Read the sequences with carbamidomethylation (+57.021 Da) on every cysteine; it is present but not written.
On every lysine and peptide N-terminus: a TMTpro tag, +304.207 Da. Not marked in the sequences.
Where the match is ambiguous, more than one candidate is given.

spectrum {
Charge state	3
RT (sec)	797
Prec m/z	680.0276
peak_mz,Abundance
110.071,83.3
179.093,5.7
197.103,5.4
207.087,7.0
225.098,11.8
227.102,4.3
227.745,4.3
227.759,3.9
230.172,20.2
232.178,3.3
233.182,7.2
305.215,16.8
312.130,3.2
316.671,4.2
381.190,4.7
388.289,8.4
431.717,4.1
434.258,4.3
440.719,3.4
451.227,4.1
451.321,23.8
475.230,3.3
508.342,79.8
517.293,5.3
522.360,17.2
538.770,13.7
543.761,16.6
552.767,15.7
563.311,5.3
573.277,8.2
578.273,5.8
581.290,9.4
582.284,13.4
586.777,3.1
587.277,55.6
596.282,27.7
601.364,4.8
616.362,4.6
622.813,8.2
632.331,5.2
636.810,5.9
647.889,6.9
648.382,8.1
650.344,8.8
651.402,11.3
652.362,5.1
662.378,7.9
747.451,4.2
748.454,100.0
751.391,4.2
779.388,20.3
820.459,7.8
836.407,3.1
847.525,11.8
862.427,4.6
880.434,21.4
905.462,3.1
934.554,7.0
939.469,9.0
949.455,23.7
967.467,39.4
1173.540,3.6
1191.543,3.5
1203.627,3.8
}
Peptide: GNSSETSHSVPEAK [high, 99%]
Molecular formula: C73[13C]14H142N20[15N]4O31; Precursor error: -0.7 ppm; Protein: Msx2-interacting protein (SPEN, Q96T58); Residues the ladder does not order: G1-S3
Explained peaks:
110.07  immonium H
197.10  int SH-CO
207.09  int SH-H2O
225.10  int SH
227.10  int PE
305.22  tag ion
312.13  int SHS
451.32  y1
522.36  y2
543.76  b8-H2O^2+
552.77  b8^2+
563.31  b3
587.28  b9-H2O^2+
596.28  b9^2+
632.33  b4-H2O
636.81  b10-H2O^2+
650.34  b4
651.40  y3
748.45  y4
751.39  a5
779.39  b5
847.53  y5
862.43  b6-H2O
880.43  b6
934.55  y6
939.47  a7
949.46  b7-H2O
967.47  b7
1173.54  b9-H2O

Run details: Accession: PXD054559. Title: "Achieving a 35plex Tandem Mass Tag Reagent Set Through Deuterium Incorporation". Species of origin: Homo sapiens. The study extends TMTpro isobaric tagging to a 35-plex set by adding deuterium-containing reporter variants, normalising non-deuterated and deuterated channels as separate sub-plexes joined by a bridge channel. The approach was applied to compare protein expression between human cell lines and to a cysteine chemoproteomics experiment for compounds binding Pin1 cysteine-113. Sample conditions: material: cells. Digestion protease: trypsin. The technique used to fragment the peptides was HCD.